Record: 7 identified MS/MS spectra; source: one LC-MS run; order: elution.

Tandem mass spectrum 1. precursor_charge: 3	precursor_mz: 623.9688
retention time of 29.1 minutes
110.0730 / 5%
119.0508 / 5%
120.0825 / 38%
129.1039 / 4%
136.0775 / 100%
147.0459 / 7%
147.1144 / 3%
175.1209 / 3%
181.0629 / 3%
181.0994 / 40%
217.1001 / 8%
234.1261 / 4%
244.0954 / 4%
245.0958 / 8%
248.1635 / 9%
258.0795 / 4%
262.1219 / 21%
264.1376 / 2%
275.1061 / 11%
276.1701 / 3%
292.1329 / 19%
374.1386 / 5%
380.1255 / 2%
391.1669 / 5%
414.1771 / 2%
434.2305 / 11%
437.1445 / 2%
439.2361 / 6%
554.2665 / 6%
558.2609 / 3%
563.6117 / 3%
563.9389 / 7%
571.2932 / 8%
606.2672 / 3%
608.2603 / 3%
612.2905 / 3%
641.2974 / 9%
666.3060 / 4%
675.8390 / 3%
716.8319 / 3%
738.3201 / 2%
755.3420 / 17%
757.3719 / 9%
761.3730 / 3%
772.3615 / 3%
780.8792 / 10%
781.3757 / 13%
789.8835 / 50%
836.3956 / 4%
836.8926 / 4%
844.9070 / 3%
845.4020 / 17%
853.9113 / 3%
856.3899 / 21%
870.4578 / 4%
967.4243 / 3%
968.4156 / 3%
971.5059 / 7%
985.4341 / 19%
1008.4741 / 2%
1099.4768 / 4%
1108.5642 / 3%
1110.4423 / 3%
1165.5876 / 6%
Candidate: YQGGNNAGHTIWHGETK, 99%
Precursor error: +15.6 ppm; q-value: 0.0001; Order taken from the database: G4-N5, N6-A7, G14-E15
Fragment annotation:
110.0730 / 5% [imm. H]
119.0508 / 5% [none]
120.0825 / 38% [none]
129.1039 / 4% [y(1)-18]
136.0775 / 100% [imm. Y]
147.0459 / 7% [none]
147.1144 / 3% [y(1)]
175.1209 / 3% [none]
181.0629 / 3% [none]
181.0994 / 40% [none]
217.1001 / 8% [none]
234.1261 / 4% [none]
244.0954 / 4% [none]
245.0958 / 8% [none]
248.1635 / 9% [y(2)]
258.0795 / 4% [none]
262.1219 / 21% [none]
264.1376 / 2% [a(2)]
275.1061 / 11% [b(2)-17]
276.1701 / 3% [none]
292.1329 / 19% [b(2)]
374.1386 / 5% [none]
380.1255 / 2% [none]
391.1669 / 5% [none]
414.1771 / 2% [none]
434.2305 / 11% [y(4)]
437.1445 / 2% [none]
439.2361 / 6% [none]
554.2665 / 6% [y(5)-17]
558.2609 / 3% [none]
563.6117 / 3% [none]
563.9389 / 7% [none]
571.2932 / 8% [y(5)]
606.2672 / 3% [none]
608.2603 / 3% [none]
612.2905 / 3% [none]
641.2974 / 9% [b(12)-18^2]
666.3060 / 4% [none]
675.8390 / 3% [y(12)^2]
716.8319 / 3% [none]
738.3201 / 2% [none]
755.3420 / 17% [none]
757.3719 / 9% [y(6)]
761.3730 / 3% [y(14)^2]
772.3615 / 3% [none]
780.8792 / 10% [y(15)-18^2]
781.3757 / 13% [y(15)-17^2]
789.8835 / 50% [y(15)^2]
836.3956 / 4% [none]
836.8926 / 4% [none]
844.9070 / 3% [y(16)-18^2]
845.4020 / 17% [y(16)-17^2]
853.9113 / 3% [y(16)^2]
856.3899 / 21% [none]
870.4578 / 4% [y(7)]
967.4243 / 3% [none]
968.4156 / 3% [none]
971.5059 / 7% [y(8)]
985.4341 / 19% [none]
1008.4741 / 2% [none]
1099.4768 / 4% [none]
1108.5642 / 3% [y(9)]
1110.4423 / 3% [none]
1165.5876 / 6% [y(10)]
Probably co-isolated: FNETNSDYTR, charge 2, m/z 623.78; its peaks: y(1) 175.1209, b(2) 262.1219, y(2) 276.1701, b(3) 391.1669, y(3) 439.2361, y(6) 755.3420, y(7) 856.3899, y(8) 985.4341, y(9) 1099.4768

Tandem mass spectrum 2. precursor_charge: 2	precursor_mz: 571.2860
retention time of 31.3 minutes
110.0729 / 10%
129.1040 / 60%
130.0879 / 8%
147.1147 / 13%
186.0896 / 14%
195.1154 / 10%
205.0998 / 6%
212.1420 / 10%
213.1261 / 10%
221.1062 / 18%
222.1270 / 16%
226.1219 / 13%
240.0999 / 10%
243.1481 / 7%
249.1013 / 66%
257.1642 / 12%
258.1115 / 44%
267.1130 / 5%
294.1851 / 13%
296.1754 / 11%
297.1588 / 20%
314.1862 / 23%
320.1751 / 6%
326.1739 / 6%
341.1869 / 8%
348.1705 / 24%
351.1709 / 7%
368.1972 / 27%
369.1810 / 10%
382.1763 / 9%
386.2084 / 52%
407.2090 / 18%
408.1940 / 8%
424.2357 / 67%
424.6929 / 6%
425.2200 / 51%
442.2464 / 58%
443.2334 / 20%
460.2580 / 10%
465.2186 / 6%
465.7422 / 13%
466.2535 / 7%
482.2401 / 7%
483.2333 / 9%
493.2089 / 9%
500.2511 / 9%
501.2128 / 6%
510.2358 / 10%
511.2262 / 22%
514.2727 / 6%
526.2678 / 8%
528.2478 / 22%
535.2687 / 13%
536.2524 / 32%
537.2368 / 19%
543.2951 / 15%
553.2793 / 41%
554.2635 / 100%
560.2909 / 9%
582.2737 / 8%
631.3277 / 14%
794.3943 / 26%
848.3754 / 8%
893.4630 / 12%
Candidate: [Gln->pyro-Glu]-QHVYAHEFK, 90%
Precursor error: +19.4 ppm; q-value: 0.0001; Order taken from the database: Q1-H2, H6-E7
Fragment annotation:
110.0729 / 10% [imm. H]
129.1040 / 60% [y(1)-18]
130.0879 / 8% [y(1)-17]
147.1147 / 13% [y(1)]
186.0896 / 14% [none]
195.1154 / 10% [none]
205.0998 / 6% [none]
212.1420 / 10% [none]
213.1261 / 10% [none]
221.1062 / 18% [a(2)]
222.1270 / 16% [none]
226.1219 / 13% [none]
240.0999 / 10% [none]
243.1481 / 7% [none]
249.1013 / 66% [b(2)]
257.1642 / 12% [none]
258.1115 / 44% [none]
267.1130 / 5% [none]
294.1851 / 13% [y(2)]
296.1754 / 11% [none]
297.1588 / 20% [none]
314.1862 / 23% [none]
320.1751 / 6% [a(3)]
326.1739 / 6% [none]
341.1869 / 8% [none]
348.1705 / 24% [b(3)]
351.1709 / 7% [none]
368.1972 / 27% [none]
369.1810 / 10% [none]
382.1763 / 9% [none]
386.2084 / 52% [none]
407.2090 / 18% [none]
408.1940 / 8% [none]
424.2357 / 67% [none]
424.6929 / 6% [b(7)^2]
425.2200 / 51% [none]
442.2464 / 58% [none]
443.2334 / 20% [none]
460.2580 / 10% [none]
465.2186 / 6% [none]
465.7422 / 13% [none]
466.2535 / 7% [none]
482.2401 / 7% [none]
483.2333 / 9% [none]
493.2089 / 9% [none]
500.2511 / 9% [none]
501.2128 / 6% [YAHE internal]
510.2358 / 10% [none]
511.2262 / 22% [none]
514.2727 / 6% [none]
526.2678 / 8% [none]
528.2478 / 22% [none]
535.2687 / 13% [none]
536.2524 / 32% [none]
537.2368 / 19% [none]
543.2951 / 15% [none]
553.2793 / 41% [none]
554.2635 / 100% [none]
560.2909 / 9% [y(4)]
582.2737 / 8% [b(5)]
631.3277 / 14% [y(5)]
794.3943 / 26% [y(6)]
848.3754 / 8% [b(7)]
893.4630 / 12% [y(7)]

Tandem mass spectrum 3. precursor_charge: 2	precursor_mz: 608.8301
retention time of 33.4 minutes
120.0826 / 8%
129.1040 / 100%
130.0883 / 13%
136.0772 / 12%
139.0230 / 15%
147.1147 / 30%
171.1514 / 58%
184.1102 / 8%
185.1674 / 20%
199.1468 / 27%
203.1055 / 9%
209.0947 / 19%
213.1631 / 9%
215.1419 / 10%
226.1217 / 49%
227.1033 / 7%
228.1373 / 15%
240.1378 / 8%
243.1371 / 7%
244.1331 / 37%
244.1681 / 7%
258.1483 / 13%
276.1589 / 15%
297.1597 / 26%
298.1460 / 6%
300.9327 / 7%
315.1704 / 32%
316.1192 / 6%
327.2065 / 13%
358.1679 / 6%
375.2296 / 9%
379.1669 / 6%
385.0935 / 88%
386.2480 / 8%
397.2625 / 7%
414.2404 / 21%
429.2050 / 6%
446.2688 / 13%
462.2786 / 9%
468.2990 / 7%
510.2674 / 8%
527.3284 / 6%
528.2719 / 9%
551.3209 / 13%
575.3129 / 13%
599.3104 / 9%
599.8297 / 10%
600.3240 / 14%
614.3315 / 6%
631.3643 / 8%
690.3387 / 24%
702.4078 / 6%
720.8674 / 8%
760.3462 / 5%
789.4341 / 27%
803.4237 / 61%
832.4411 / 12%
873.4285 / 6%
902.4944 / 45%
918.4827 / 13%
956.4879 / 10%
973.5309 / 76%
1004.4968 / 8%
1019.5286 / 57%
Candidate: DKAVLDEAVEK, 99%
Precursor error: +9.0 ppm; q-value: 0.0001; Order taken from the database: none
Fragment annotation:
120.0826 / 8% [none]
129.1040 / 100% [y(1)-18]
130.0883 / 13% [y(1)-17]
136.0772 / 12% [none]
139.0230 / 15% [none]
147.1147 / 30% [y(1)]
171.1514 / 58% [none]
184.1102 / 8% [none]
185.1674 / 20% [VL-28 internal]
199.1468 / 27% [none]
203.1055 / 9% [none]
209.0947 / 19% [none]
213.1631 / 9% [VL internal]
215.1419 / 10% [none]
226.1217 / 49% [b(2)-18]
227.1033 / 7% [b(2)-17]
228.1373 / 15% [none]
240.1378 / 8% [none]
243.1371 / 7% [none]
244.1331 / 37% [b(2)]
244.1681 / 7% [none]
258.1483 / 13% [y(2)-18]
276.1589 / 15% [y(2)]
297.1597 / 26% [b(3)-18]
298.1460 / 6% [b(3)-17]
300.9327 / 7% [none]
315.1704 / 32% [b(3)]
316.1192 / 6% [DEA internal]
327.2065 / 13% [none]
358.1679 / 6% [LDE internal]
375.2296 / 9% [y(3)]
379.1669 / 6% [none]
385.0935 / 88% [none]
386.2480 / 8% [a(4)]
397.2625 / 7% [none]
414.2404 / 21% [b(4)]
429.2050 / 6% [LDEA internal]
446.2688 / 13% [y(4)]
462.2786 / 9% [none]
468.2990 / 7% [none]
510.2674 / 8% [none]
527.3284 / 6% [b(5)]
528.2719 / 9% [none]
551.3209 / 13% [y(10)^2]
575.3129 / 13% [y(5)]
599.3104 / 9% [none]
599.8297 / 10% [precursor-18^2]
600.3240 / 14% [precursor-17^2]
614.3315 / 6% [none]
631.3643 / 8% [none]
690.3387 / 24% [y(6)]
702.4078 / 6% [none]
720.8674 / 8% [none]
760.3462 / 5% [none]
789.4341 / 27% [none]
803.4237 / 61% [y(7)]
832.4411 / 12% [none]
873.4285 / 6% [none]
902.4944 / 45% [y(8)]
918.4827 / 13% [none]
956.4879 / 10% [none]
973.5309 / 76% [y(9)]
1004.4968 / 8% [none]
1019.5286 / 57% [none]

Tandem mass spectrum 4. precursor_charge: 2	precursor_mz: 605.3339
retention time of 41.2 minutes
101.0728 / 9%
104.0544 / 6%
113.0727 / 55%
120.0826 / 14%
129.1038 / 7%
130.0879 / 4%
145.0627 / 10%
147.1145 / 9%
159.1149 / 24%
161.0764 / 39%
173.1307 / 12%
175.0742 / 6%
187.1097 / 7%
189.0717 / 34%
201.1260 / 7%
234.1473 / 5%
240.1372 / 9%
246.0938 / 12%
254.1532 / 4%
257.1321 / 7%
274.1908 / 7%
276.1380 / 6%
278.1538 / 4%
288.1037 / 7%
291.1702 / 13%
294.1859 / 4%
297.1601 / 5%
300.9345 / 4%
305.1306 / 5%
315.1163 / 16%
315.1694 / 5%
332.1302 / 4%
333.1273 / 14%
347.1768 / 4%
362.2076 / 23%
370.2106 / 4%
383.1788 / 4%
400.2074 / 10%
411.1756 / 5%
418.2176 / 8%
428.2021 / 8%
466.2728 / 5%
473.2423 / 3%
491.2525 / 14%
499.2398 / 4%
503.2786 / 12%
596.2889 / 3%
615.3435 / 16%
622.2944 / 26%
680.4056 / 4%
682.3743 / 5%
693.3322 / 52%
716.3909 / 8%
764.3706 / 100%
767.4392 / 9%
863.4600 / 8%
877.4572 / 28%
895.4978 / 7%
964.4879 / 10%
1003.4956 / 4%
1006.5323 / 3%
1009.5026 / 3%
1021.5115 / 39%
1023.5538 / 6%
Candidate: SVQQSTLTAFK, 90%
Precursor error: +10.9 ppm; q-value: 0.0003; Order taken from the database: S1-V2, T6-L7, T8-A9
Fragment annotation:
101.0728 / 9% [imm. Q]
104.0544 / 6% [none]
113.0727 / 55% [none]
120.0826 / 14% [imm. F]
129.1038 / 7% [y(1)-18]
130.0879 / 4% [y(1)-17]
145.0627 / 10% [none]
147.1145 / 9% [y(1)]
159.1149 / 24% [a(2)]
161.0764 / 39% [none]
173.1307 / 12% [none]
175.0742 / 6% [none]
187.1097 / 7% [b(2)]
189.0717 / 34% [none]
201.1260 / 7% [none]
234.1473 / 5% [none]
240.1372 / 9% [none]
246.0938 / 12% [none]
254.1532 / 4% [none]
257.1321 / 7% [none]
274.1908 / 7% [none]
276.1380 / 6% [none]
278.1538 / 4% [none]
288.1037 / 7% [none]
291.1702 / 13% [none]
294.1859 / 4% [y(2)]
297.1601 / 5% [b(3)-18]
300.9345 / 4% [none]
305.1306 / 5% [none]
315.1163 / 16% [none]
315.1694 / 5% [b(3)]
332.1302 / 4% [none]
333.1273 / 14% [none]
347.1768 / 4% [none]
362.2076 / 23% [none]
370.2106 / 4% [none]
383.1788 / 4% [none]
400.2074 / 10% [none]
411.1756 / 5% [none]
418.2176 / 8% [none]
428.2021 / 8% [none]
466.2728 / 5% [y(4)]
473.2423 / 3% [none]
491.2525 / 14% [none]
499.2398 / 4% [none]
503.2786 / 12% [y(9)-18^2]
596.2889 / 3% [none]
615.3435 / 16% [none]
622.2944 / 26% [none]
680.4056 / 4% [y(6)]
682.3743 / 5% [none]
693.3322 / 52% [none]
716.3909 / 8% [none]
764.3706 / 100% [none]
767.4392 / 9% [y(7)]
863.4600 / 8% [none]
877.4572 / 28% [none]
895.4978 / 7% [y(8)]
964.4879 / 10% [none]
1003.4956 / 4% [none]
1006.5323 / 3% [y(9)-17]
1009.5026 / 3% [none]
1021.5115 / 39% [none]
1023.5538 / 6% [y(9)]
Probably co-isolated: GMGSIAAMEAGSK, charge 2, m/z 605.29; its peaks: b(2) 189.0717, y(2) 234.1473, b(3) 246.0938, y(3) 291.1702, b(4) 333.1273, y(4) 362.2076, y(5) 491.2525, y(6) 622.2944, y(7) 693.3322, y(8) 764.3706, y(9) 877.4572, y(10) 964.4879, y(11) 1021.5115

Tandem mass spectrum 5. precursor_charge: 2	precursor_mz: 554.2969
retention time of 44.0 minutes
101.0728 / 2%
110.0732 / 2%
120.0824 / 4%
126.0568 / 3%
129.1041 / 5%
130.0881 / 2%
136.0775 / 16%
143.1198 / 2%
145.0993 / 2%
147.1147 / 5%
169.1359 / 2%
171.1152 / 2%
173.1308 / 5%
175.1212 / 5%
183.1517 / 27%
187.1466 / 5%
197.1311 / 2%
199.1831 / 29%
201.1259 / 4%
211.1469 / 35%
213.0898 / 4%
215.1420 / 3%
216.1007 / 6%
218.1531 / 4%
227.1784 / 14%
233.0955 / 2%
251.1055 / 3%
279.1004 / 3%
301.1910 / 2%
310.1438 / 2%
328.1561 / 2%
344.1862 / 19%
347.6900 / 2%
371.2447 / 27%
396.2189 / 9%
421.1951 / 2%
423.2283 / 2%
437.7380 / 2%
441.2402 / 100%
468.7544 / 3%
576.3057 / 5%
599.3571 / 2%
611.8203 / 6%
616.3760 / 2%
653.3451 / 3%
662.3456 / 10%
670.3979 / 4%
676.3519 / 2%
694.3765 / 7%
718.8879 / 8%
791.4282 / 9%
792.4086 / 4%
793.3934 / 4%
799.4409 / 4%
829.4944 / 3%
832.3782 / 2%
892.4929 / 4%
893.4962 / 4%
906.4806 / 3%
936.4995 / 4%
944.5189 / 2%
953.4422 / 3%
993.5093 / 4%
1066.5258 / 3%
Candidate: YDNVQDIIK, 90%
Precursor error: +16.6 ppm; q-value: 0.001; Order taken from the database: N3-V4, Q5-I8
Fragment annotation:
101.0728 / 2% [none]
110.0732 / 2% [none]
120.0824 / 4% [none]
126.0568 / 3% [none]
129.1041 / 5% [none]
130.0881 / 2% [y(1)-17]
136.0775 / 16% [imm. Y]
143.1198 / 2% [none]
145.0993 / 2% [none]
147.1147 / 5% [y(1)]
169.1359 / 2% [none]
171.1152 / 2% [none]
173.1308 / 5% [none]
175.1212 / 5% [none]
183.1517 / 27% [none]
187.1466 / 5% [none]
197.1311 / 2% [none]
199.1831 / 29% [none]
201.1259 / 4% [none]
211.1469 / 35% [none]
213.0898 / 4% [none]
215.1420 / 3% [none]
216.1007 / 6% [none]
218.1531 / 4% [none]
227.1784 / 14% [none]
233.0955 / 2% [none]
251.1055 / 3% [a(2)]
279.1004 / 3% [b(2)]
301.1910 / 2% [none]
310.1438 / 2% [none]
328.1561 / 2% [none]
344.1862 / 19% [none]
347.6900 / 2% [none]
371.2447 / 27% [none]
396.2189 / 9% [none]
421.1951 / 2% [none]
423.2283 / 2% [none]
437.7380 / 2% [none]
441.2402 / 100% [none]
468.7544 / 3% [none]
576.3057 / 5% [none]
599.3571 / 2% [none]
611.8203 / 6% [none]
616.3760 / 2% [y(5)]
653.3451 / 3% [none]
662.3456 / 10% [none]
670.3979 / 4% [none]
676.3519 / 2% [none]
694.3765 / 7% [none]
718.8879 / 8% [none]
791.4282 / 9% [none]
792.4086 / 4% [none]
793.3934 / 4% [none]
799.4409 / 4% [none]
829.4944 / 3% [none]
832.3782 / 2% [none]
892.4929 / 4% [none]
893.4962 / 4% [none]
906.4806 / 3% [none]
936.4995 / 4% [none]
944.5189 / 2% [y(8)]
953.4422 / 3% [none]
993.5093 / 4% [none]
1066.5258 / 3% [none]

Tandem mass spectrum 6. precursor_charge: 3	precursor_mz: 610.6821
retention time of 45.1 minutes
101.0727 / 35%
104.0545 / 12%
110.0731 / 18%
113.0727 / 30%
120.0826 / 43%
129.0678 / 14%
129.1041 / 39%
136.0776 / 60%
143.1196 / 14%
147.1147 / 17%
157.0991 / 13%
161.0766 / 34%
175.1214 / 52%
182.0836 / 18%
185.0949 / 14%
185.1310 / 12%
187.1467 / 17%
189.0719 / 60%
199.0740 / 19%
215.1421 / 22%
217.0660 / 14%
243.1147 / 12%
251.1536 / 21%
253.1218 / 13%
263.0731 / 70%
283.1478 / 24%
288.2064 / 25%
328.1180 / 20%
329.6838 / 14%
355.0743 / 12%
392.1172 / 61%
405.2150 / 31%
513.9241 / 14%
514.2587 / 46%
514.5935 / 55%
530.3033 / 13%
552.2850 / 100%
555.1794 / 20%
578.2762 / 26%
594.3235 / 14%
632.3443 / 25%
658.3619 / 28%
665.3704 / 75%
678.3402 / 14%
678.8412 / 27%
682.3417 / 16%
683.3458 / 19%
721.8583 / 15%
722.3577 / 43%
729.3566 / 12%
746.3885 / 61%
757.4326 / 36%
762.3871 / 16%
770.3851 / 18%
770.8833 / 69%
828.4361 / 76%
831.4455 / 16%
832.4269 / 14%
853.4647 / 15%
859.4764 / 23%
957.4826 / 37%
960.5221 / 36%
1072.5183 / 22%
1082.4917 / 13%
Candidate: KTNSVQVLTLNSELQR, 99%
Precursor error: +13.0 ppm; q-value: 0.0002; Order taken from the database: K1-V5, S12-Q15
Fragment annotation:
101.0727 / 35% [imm. Q]
104.0545 / 12% [none]
110.0731 / 18% [none]
113.0727 / 30% [none]
120.0826 / 43% [none]
129.0678 / 14% [none]
129.1041 / 39% [none]
136.0776 / 60% [none]
143.1196 / 14% [none]
147.1147 / 17% [none]
157.0991 / 13% [none]
161.0766 / 34% [none]
175.1214 / 52% [y(1)]
182.0836 / 18% [none]
185.0949 / 14% [none]
185.1310 / 12% [none]
187.1467 / 17% [none]
189.0719 / 60% [none]
199.0740 / 19% [none]
215.1421 / 22% [none]
217.0660 / 14% [none]
243.1147 / 12% [none]
251.1536 / 21% [none]
253.1218 / 13% [none]
263.0731 / 70% [none]
283.1478 / 24% [none]
288.2064 / 25% [none]
328.1180 / 20% [none]
329.6838 / 14% [b(6)^2]
355.0743 / 12% [none]
392.1172 / 61% [none]
405.2150 / 31% [none]
513.9241 / 14% [none]
514.2587 / 46% [none]
514.5935 / 55% [none]
530.3033 / 13% [b(5)]
552.2850 / 100% [none]
555.1794 / 20% [none]
578.2762 / 26% [none]
594.3235 / 14% [none]
632.3443 / 25% [y(5)]
658.3619 / 28% [b(6)]
665.3704 / 75% [none]
678.3402 / 14% [none]
678.8412 / 27% [none]
682.3417 / 16% [none]
683.3458 / 19% [none]
721.8583 / 15% [none]
722.3577 / 43% [none]
729.3566 / 12% [y(6)-17]
746.3885 / 61% [y(6)]
757.4326 / 36% [b(7)]
762.3871 / 16% [none]
770.3851 / 18% [none]
770.8833 / 69% [none]
828.4361 / 76% [none]
831.4455 / 16% [none]
832.4269 / 14% [none]
853.4647 / 15% [none]
859.4764 / 23% [y(7)]
957.4826 / 37% [none]
960.5221 / 36% [y(8)]
1072.5183 / 22% [none]
1082.4917 / 13% [none]
Probably co-isolated: M[Oxidation]DEYIFTER, charge 2, m/z 610.28; its peaks: b(2) 263.0731, b(3) 392.1172, y(3) 405.2150, y(4) 552.2850, b(4) 555.1794, y(5) 665.3704, y(6) 828.4361, y(7) 957.4826

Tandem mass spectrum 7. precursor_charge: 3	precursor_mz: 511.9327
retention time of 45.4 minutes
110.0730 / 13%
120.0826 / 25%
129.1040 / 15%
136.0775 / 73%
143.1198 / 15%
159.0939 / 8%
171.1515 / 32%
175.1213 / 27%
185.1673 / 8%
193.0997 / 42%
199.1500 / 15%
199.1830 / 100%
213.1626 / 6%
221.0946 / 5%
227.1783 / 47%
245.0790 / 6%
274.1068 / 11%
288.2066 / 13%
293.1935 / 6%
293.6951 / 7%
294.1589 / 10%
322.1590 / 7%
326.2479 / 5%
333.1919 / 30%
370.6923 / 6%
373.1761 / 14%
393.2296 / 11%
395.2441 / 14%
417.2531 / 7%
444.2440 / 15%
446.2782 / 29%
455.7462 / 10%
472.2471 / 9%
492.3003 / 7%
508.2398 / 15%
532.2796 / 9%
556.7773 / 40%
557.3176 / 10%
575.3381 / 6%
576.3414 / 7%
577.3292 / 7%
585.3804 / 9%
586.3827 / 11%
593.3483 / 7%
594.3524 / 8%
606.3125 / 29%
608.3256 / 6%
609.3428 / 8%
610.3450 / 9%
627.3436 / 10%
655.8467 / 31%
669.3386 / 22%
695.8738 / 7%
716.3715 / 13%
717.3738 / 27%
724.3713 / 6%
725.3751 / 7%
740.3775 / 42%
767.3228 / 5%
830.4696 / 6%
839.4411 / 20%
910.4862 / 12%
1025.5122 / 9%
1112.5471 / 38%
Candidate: KLEWINNQWM[Oxidation]R, 90%
Precursor error: +13.3 ppm; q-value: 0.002; Order taken from the database: K1-W4, I5-Q8
Fragment annotation:
110.0730 / 13% [none]
120.0826 / 25% [none]
129.1040 / 15% [none]
136.0775 / 73% [none]
143.1198 / 15% [none]
159.0939 / 8% [imm. W]
171.1515 / 32% [none]
175.1213 / 27% [y(1)]
185.1673 / 8% [none]
193.0997 / 42% [none]
199.1500 / 15% [none]
199.1830 / 100% [none]
213.1626 / 6% [none]
221.0946 / 5% [none]
227.1783 / 47% [none]
245.0790 / 6% [none]
274.1068 / 11% [none]
288.2066 / 13% [none]
293.1935 / 6% [none]
293.6951 / 7% [none]
294.1589 / 10% [none]
322.1590 / 7% [y(2)]
326.2479 / 5% [none]
333.1919 / 30% [none]
370.6923 / 6% [none]
373.1761 / 14% [none]
393.2296 / 11% [none]
395.2441 / 14% [none]
417.2531 / 7% [none]
444.2440 / 15% [none]
446.2782 / 29% [none]
455.7462 / 10% [none]
472.2471 / 9% [none]
492.3003 / 7% [none]
508.2398 / 15% [y(3)]
532.2796 / 9% [none]
556.7773 / 40% [none]
557.3176 / 10% [b(4)]
575.3381 / 6% [none]
576.3414 / 7% [none]
577.3292 / 7% [none]
585.3804 / 9% [none]
586.3827 / 11% [none]
593.3483 / 7% [none]
594.3524 / 8% [none]
606.3125 / 29% [none]
608.3256 / 6% [none]
609.3428 / 8% [none]
610.3450 / 9% [none]
627.3436 / 10% [none]
655.8467 / 31% [none]
669.3386 / 22% [none]
695.8738 / 7% [none]
716.3715 / 13% [none]
717.3738 / 27% [none]
724.3713 / 6% [none]
725.3751 / 7% [none]
740.3775 / 42% [none]
767.3228 / 5% [none]
830.4696 / 6% [none]
839.4411 / 20% [none]
910.4862 / 12% [none]
1025.5122 / 9% [none]
1112.5471 / 38% [none]

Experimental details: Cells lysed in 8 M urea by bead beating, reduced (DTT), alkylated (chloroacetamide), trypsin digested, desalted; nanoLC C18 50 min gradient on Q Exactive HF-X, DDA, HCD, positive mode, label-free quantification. Recorded for this sample: material: bacterial cells; medium: meat simulation medium; time: exponential growth phase. The proteins had been digested by trypsin. Which instrument and fragmentation? Q Exactive HF-X and HCD.